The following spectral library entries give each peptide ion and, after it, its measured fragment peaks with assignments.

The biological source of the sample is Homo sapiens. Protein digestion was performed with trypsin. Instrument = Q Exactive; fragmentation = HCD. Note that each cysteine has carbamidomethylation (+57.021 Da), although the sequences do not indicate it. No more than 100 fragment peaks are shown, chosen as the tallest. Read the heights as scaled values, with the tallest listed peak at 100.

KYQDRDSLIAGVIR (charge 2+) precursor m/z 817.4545
110.071 14
129.102 27
136.075 17 immonium Y
141.102 3
147.112 10
161.597 6
161.641 3
161.649 3
167.081 13
175.119 42 y1
185.164 3
195.076 8
200.140 3
203.084 7
204.355 12
204.367 15
204.417 5
204.429 15
204.482 4
204.493 3
205.080 3
228.134 3 int AGV
238.118 4
244.165 11
271.176 7 y2-NH3
281.160 7
288.201 3 y2
303.883 12
309.155 11
316.167 4
323.134 13
408.198 3
436.192 13
444.292 2 y4
515.327 4 y5
535.250 7 b4
550.332 56 y10++
550.759 6
597.784 3
607.843 3 y11++
624.319 7 b11++
648.669 4
659.860 4
671.870 3 y12++
673.855 9 b12++
681.980 28
682.314 23
682.648 9
691.352 4 b5
691.830 3
730.899 3
735.345 8
753.405 4 y13++
770.351 3
770.682 7
784.693 6
785.030 4
785.362 4
787.436 4
790.903 3
796.443 4
799.420 8
799.939 2
804.874 25
806.375 22 b6
808.447 29 prec-H2O++
808.940 100 prec-NH3++
828.527 30 y8
849.433 3
850.368 8
874.406 3
925.542 3 y9-H2O
943.552 17 y9
945.426 3
963.453 9
971.493 4
971.998 7
973.937 3
1006.487 6 b8
1013.957 3
1016.991 3
1022.465 26
1057.988 3
1099.654 3 y10
1100.517 3
1102.534 3
1119.576 7 b9
1190.606 9 b10
1197.657 3 y11-NH3
1250.076 3
1318.707 3 a12
1325.724 3 y12-NH3
1346.697 8 b12
1382.641 3
1431.793 11 a13
1459.782 16 b13
1460.806 5
1477.795 3
1488.776 3 y13-NH3
1608.736 10
Probability: 99%